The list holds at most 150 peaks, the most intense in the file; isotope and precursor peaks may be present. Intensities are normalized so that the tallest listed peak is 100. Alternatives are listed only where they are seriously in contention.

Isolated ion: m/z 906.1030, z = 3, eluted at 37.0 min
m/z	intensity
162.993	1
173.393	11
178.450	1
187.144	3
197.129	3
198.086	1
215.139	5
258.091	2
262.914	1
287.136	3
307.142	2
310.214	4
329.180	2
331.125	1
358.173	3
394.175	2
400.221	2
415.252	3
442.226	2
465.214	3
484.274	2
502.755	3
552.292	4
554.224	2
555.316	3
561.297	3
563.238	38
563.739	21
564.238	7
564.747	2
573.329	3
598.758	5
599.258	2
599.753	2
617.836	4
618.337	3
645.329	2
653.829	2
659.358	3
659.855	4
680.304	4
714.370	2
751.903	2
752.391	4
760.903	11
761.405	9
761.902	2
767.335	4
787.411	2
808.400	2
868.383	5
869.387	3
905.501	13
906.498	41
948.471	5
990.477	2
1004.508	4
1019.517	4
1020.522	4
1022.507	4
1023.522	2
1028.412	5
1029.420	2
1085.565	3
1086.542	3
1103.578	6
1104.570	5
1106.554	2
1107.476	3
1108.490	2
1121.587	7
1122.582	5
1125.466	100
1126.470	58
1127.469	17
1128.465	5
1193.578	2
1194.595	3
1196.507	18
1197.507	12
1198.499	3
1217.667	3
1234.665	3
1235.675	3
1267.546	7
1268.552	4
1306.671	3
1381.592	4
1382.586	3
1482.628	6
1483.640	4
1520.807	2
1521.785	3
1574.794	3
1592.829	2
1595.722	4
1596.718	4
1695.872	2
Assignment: ITLSSASFNTVITNAAPC(+57.02)TSSQASC(+57.02)K
Est. probability: 0.99
Formula: C112H186N32O42S2
Calculated mass: 2715.2844 Da
Mass error: +1.0 ppm
Matched intensity: 69%
Bond coverage: 17 of 25
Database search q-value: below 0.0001
Protein: Periplasmic oligopeptide-binding protein (oppA, A0A0D8FXN5)
Residues: 494-519
Protein's organism: Ferrimicrobium acidiphilum
Observed mass: 2715.287 Da
Termini: one end was not made by the enzyme
Fragment matches:
| m/z | ion |
|---|---|
| 1125.47 | y10 |
| 1126.47 | y10 iso1 |
| 563.24 | y10++ |
| 563.74 | y10++ iso1 |
| 1196.51 | y11 |
| 1127.47 | y10 iso2 |
| 1197.51 | y11 iso1 |
| 1121.59 | b11 |
| 564.24 | y10++ iso2 |
| 1267.55 | y12 |
| 1103.58 | b11-H2O |
| 1482.63 | y14 |
| 1128.47 | y10 iso3 |
| 1122.58 | b11 iso1 |
| 598.76 | y11++ |
| 868.38 | y8 |
| 1028.41 | y9 |
| 215.14 | b2 |
| 1004.51 | b10-H2O |
| 767.34 | y7 |
| 1381.59 | y13 |
| 310.21 | b3-H2O |
| 1268.55 | y12 iso1 |
| 680.30 | y6 |
| 1022.51 | b10 |
| 1483.64 | y14 iso1 |
| 1595.72 | y15 |
| 1596.72 | y15 iso1 |
| 573.33 | b6 |
| 1107.48 | y10-H2O |
| 287.14 | internal-TNA |
| 869.39 | y8 iso1 |
| 465.21 | y4 |
| 1235.68 | b12 iso1 |
| 197.13 | b2-H2O |
| 1234.67 | b12 |
| 415.25 | b4 |
| 555.32 | b6-H2O |
| 358.17 | internal-TNAA |
| 187.14 | a2 |
| 1382.59 | y13 iso1 |
| 1574.79 | b16-NH3 |
| 1029.42 | y9 iso1 |
| 599.26 | y11++ iso1 |
| 1520.81 | b15 |
| 484.27 | b5-H2O |
| 307.14 | y2 |
| 554.22 | y10-H2O++ |
| 329.18 | internal-ITN |
| 258.09 | internal-PC(+57.02) |
| 400.22 | internal-ITNA |
| 394.18 | y3 |

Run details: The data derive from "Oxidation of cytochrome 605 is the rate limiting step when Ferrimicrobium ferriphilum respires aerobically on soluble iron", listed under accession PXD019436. The sample is from Ferrimicrobium acidiphilum DSM 19497. The sample: run type: fraction series; strain: DSM 19497; material: cells; fraction: basic reverse phase fraction 03. Digestion of the proteins employed trypsin. Fragmentation by HCD; spectra measured on Orbitrap Fusion.